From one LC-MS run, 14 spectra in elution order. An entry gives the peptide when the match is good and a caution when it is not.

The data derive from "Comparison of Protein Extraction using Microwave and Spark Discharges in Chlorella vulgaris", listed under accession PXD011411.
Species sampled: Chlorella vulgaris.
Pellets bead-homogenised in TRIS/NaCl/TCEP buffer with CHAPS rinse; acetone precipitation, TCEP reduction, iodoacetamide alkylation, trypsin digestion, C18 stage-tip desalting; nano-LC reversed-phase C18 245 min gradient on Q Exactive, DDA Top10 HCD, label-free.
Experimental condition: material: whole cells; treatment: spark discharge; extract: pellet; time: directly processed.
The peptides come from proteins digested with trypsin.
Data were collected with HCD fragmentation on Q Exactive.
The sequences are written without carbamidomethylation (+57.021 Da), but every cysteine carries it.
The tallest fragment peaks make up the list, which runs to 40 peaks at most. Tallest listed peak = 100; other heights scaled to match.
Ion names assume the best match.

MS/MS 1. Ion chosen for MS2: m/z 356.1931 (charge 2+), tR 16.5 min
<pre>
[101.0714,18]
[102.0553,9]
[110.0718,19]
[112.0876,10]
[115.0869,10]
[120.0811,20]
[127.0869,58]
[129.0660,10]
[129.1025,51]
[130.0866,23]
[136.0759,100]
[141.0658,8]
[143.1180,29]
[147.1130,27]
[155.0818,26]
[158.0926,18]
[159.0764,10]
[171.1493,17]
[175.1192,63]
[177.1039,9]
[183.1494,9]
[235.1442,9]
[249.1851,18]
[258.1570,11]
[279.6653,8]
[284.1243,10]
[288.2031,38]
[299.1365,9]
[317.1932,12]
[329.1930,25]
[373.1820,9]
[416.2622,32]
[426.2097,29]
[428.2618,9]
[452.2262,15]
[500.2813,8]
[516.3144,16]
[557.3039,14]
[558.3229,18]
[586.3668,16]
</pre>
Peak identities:
m/z 175.1192: y1 +R
m/z 329.1930: y3 +PG
m/z 428.2618: y4 +V
m/z 557.3039: y5 +E
m/z 155.0818: b2 +GP
m/z 284.1243: b3 +E
m/z 158.0926: y1-NH3
m/z 127.0869: a2
m/z 102.0553: imm(E)
m/z 112.0876: imm(R-NH3)
Interpretation: GPEVPGR
Chance of being right: 0.45
Lower-ranked matches: other (prob. 0.55)

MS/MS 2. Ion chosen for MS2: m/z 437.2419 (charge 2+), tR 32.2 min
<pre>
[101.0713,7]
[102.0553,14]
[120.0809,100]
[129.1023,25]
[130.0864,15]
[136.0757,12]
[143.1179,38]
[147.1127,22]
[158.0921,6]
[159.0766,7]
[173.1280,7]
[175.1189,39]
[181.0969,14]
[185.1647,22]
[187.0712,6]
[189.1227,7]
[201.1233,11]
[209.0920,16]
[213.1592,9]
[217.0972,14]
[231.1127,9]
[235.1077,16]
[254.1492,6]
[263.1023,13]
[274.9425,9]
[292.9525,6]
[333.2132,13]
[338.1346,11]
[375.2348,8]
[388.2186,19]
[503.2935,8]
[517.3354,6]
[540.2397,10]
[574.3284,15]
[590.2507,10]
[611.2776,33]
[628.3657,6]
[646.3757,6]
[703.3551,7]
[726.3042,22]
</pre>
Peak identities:
m/z 175.1189: y1 +R
m/z 375.2348: y3 +SI
m/z 503.2935: y4 +Q
m/z 574.3284: y5 +A
m/z 187.0712: b2 +EG
m/z 158.0921: y1-NH3
m/z 102.0553: a1
m/z 159.0766: a2
m/z 101.0713: imm(Q)
Interpretation: EGIAQSIR
Chance of being right: 0.90
Lower-ranked matches: EPEALSVK isolated at M+1 (prob. 0.05)
Different peptides fit this precursor.
Explained intensity: 18%
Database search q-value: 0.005
Protein match: Pyruvate dehydrogenase E1 component subunit beta (D9Q98_001705, A0A9D4Z0I6)

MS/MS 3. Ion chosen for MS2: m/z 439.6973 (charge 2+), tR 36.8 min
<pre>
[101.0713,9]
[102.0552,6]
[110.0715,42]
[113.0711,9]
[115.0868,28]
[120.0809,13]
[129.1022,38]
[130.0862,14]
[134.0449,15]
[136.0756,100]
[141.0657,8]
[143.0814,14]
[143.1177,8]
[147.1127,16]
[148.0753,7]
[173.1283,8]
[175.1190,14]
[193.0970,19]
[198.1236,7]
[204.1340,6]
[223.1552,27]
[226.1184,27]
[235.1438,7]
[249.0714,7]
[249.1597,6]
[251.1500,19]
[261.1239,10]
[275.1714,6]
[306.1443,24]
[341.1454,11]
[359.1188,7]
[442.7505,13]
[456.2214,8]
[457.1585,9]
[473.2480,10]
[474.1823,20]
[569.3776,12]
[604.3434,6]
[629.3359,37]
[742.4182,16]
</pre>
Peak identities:
m/z 134.0449: y1 +D
m/z 249.0714: y2 +D
m/z 474.1823: y4 +PQ
m/z 143.0814: b2 +AA
m/z 306.1443: b3 +Y
m/z 359.1188: y3-H2O
m/z 457.1585: y4-NH3
m/z 115.0868: a2
m/z 341.1454: int. PQD
m/z 101.0713: imm(Q)
m/z 136.0756: imm(Y)
Interpretation: AAYVPQDD
Chance of being right: 0.85
Lower-ranked matches: other (prob. 0.15)
Explained intensity: 37%
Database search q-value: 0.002
Protein match: HMG box domain-containing protein (D9Q98_004466, A0A9D4TPP9)

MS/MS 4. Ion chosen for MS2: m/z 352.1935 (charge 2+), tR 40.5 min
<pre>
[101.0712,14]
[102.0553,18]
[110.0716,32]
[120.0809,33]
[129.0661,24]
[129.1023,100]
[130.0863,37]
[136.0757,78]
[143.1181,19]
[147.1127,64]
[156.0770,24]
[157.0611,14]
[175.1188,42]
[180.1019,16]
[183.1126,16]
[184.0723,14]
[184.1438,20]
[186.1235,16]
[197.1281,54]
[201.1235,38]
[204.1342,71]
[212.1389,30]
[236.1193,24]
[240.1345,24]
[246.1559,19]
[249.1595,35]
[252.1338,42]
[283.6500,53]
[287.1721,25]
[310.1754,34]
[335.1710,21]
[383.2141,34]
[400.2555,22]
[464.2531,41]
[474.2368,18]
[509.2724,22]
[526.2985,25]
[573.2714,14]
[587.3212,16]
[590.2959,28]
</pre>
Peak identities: no ion series assigned
Interpretation: unknown

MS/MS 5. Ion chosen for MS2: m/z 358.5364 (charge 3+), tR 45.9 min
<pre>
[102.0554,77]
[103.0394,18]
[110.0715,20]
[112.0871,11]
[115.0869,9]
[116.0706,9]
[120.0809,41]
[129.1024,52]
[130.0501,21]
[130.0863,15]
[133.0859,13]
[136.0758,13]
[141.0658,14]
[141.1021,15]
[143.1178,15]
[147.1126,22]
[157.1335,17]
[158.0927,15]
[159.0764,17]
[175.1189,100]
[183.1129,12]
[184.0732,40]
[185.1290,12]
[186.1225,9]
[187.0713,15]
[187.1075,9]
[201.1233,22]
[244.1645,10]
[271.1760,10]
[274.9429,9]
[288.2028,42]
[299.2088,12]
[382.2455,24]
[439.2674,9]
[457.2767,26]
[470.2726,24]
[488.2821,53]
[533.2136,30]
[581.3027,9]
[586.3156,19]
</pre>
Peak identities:
m/z 175.1189: y1 +R
m/z 288.2028: y2 +I
m/z 488.2821: y4 +EA
m/z 186.1225: b2 +KG
m/z 299.2088: b3 +L
m/z 457.2767: b5 +TG
m/z 586.3156: b6 +E
m/z 158.0927: y1-NH3
m/z 271.1760: y2-NH3
m/z 470.2726: y4-H2O
m/z 141.1021: b3-H2O++
m/z 382.2455: b4-H2O
m/z 439.2674: b5-H2O
m/z 102.0554: imm(E)
m/z 112.0871: imm(R-NH3)
Interpretation: KGLTGEEAIR
Chance of being right: 0.95
Explained intensity: 49%
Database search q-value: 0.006
Protein match: Plasma membrane ATPase (D9Q98_007739, A0A9D4THE2)

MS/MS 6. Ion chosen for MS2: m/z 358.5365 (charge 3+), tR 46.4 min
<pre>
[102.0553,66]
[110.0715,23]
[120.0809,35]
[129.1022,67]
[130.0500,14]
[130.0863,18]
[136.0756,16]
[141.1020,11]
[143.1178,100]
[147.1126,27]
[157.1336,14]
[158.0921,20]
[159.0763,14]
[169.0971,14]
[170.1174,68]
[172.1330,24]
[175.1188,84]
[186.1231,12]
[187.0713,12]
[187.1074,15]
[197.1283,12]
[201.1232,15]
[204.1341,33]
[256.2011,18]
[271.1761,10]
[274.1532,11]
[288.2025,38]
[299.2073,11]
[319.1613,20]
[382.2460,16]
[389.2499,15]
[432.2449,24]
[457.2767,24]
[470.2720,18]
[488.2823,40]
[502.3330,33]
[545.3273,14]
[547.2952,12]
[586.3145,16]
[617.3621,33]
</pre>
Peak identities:
m/z 175.1188: y1 +R
m/z 288.2025: y2 +I
m/z 488.2823: y4 +EA
m/z 186.1231: b2 +KG
m/z 299.2073: b3 +L
m/z 457.2767: b5 +TG
m/z 586.3145: b6 +E
m/z 158.0921: y1-NH3
m/z 271.1761: y2-NH3
m/z 470.2720: y4-H2O
m/z 169.0971: b2-NH3
m/z 141.1020: b3-H2O++
m/z 382.2460: b4-H2O
m/z 102.0553: imm(E)
Interpretation: KGLTGEEAIR
Chance of being right: 0.95
Explained intensity: 35%
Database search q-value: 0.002
Protein match: Plasma membrane ATPase (D9Q98_007739, A0A9D4THE2)

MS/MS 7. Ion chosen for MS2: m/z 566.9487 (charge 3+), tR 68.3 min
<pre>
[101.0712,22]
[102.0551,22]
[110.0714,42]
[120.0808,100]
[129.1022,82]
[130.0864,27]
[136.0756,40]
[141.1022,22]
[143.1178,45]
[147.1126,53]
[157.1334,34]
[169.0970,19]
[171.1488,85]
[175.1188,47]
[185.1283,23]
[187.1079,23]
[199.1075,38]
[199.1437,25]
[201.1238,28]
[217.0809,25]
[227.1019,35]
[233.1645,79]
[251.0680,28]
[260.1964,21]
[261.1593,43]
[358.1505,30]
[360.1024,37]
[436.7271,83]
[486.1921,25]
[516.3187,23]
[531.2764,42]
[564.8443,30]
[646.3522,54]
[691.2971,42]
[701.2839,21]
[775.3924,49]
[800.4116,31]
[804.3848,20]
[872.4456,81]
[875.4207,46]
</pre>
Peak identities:
m/z 147.1126: y1 +K
m/z 260.1964: y2 +I
m/z 800.4116: y7
m/z 199.1437: b2 +VV
m/z 129.1022: y1-H2O
m/z 130.0864: y1-NH3
m/z 171.1488: a2
m/z 101.0712: imm(Q)
m/z 102.0551: imm(E)
m/z 110.0714: imm(H)
m/z 136.0756: imm(Y)
Interpretation: VVYGHLDDPEGQEIK
Chance of being right: 0.85
Lower-ranked matches: other (prob. 0.15)
Explained intensity: 28%
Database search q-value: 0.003
Protein match: Aconitate hydratase, mitochondrial (D9Q98_001559, A0A9D4Z034)

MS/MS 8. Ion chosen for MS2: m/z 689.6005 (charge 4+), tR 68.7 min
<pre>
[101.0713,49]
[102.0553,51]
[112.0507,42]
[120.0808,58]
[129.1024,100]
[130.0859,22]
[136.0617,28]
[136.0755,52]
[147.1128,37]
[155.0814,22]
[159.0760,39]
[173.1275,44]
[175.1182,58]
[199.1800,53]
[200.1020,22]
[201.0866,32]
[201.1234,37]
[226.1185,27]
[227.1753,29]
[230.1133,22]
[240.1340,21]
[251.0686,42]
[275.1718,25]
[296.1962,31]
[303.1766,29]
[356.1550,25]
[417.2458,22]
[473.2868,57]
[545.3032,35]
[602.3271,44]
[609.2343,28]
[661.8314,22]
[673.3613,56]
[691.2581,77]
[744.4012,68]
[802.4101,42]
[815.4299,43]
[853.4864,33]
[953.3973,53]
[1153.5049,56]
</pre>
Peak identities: no ion series assigned
Interpretation: unassigned

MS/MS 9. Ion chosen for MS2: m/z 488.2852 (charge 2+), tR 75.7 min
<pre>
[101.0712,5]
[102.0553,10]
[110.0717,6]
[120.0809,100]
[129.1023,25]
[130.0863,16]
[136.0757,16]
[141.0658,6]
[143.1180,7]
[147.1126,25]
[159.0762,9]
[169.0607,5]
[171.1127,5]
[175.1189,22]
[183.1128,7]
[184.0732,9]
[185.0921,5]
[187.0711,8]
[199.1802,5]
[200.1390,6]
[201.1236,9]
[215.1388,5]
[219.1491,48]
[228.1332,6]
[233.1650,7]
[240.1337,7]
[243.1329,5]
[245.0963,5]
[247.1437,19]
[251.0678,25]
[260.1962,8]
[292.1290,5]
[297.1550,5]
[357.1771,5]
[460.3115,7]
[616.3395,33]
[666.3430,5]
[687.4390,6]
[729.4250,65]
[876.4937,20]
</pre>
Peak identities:
m/z 175.1189: y1 +R
m/z 616.3395: y5
m/z 729.4250: y6 +L
m/z 876.4937: y7 +F
m/z 247.1437: b2 +VF
m/z 219.1491: a2
m/z 215.1388: int. LE-CO
m/z 243.1329: int. LE
m/z 357.1771: int. LEN
m/z 102.0553: imm(E)
m/z 120.0809: imm(F)
Interpretation: VFLENVVR
Chance of being right: 0.75
Lower-ranked matches: other (prob. 0.25)

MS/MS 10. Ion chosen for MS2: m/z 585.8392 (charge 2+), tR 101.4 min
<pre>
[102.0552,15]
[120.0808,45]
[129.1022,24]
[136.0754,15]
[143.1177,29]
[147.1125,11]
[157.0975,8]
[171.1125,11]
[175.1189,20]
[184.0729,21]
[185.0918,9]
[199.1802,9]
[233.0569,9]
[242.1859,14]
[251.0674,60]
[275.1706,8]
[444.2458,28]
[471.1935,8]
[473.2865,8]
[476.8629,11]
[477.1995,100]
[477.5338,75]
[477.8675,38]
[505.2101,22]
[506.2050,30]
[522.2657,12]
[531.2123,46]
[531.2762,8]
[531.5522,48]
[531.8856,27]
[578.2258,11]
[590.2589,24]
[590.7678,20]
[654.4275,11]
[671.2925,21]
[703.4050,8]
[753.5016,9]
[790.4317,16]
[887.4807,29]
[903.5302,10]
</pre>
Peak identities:
m/z 147.1125: y1 +K
m/z 275.1706: y3 +AG
m/z 790.4317: y8
m/z 887.4807: y9 +P
m/z 444.2458: y9++
m/z 171.1125: b2 +LG
m/z 129.1022: y1-H2O
m/z 143.1177: a2
Interpretation: LGLPSIDSLAGK
Chance of being right: 0.95
Explained intensity: 17%
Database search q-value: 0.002
Protein match: CBM20 domain-containing protein (D9Q98_004763, A0A9D4TQC1)

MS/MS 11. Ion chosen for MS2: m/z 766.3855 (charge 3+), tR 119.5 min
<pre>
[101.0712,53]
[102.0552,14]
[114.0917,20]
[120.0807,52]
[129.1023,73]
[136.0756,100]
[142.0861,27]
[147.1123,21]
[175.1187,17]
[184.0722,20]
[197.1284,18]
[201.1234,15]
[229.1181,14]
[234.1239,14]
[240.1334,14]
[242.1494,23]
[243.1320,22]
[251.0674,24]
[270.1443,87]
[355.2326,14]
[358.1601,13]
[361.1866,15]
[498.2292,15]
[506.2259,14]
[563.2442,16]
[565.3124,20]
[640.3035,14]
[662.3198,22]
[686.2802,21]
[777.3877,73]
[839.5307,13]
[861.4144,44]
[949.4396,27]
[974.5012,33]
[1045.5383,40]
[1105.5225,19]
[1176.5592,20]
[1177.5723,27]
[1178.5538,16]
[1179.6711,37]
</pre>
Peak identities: no ion series assigned
Interpretation: no confident match

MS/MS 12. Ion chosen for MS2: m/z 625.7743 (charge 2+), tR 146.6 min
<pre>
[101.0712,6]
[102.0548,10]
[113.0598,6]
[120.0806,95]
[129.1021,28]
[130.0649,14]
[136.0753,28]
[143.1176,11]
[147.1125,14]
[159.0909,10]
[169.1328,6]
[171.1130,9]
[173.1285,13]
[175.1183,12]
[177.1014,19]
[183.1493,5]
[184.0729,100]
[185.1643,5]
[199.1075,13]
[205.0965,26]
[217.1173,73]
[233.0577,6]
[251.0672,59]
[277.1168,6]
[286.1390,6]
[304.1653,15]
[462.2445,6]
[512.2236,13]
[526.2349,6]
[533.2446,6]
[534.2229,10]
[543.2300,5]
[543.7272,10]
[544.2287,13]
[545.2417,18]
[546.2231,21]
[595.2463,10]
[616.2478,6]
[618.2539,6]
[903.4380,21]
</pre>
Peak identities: no ion series assigned
Interpretation: no peptide assigned

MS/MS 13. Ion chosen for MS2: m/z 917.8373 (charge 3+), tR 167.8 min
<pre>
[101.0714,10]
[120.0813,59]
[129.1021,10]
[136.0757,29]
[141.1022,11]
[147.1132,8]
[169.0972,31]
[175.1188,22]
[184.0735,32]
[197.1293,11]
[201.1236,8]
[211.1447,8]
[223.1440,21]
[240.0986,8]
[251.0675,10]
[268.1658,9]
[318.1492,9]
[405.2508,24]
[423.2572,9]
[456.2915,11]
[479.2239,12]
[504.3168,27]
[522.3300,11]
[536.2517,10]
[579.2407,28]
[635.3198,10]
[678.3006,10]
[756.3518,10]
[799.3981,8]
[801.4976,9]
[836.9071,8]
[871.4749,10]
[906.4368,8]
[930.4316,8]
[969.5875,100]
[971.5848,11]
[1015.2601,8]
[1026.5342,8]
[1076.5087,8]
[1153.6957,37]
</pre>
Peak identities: no ion series assigned
Interpretation: no reliable match

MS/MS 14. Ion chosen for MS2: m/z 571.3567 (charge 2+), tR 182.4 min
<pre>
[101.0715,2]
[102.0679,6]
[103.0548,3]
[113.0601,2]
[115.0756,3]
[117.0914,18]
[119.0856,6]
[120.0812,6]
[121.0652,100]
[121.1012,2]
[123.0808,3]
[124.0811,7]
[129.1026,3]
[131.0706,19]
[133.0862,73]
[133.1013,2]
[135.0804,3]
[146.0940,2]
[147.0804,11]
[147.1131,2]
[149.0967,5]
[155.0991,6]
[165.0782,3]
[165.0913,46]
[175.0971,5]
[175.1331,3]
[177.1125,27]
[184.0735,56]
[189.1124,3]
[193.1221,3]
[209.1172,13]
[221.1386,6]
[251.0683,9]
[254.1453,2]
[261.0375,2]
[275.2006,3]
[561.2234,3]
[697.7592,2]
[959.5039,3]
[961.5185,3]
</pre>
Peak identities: no ion series assigned
Interpretation: unidentified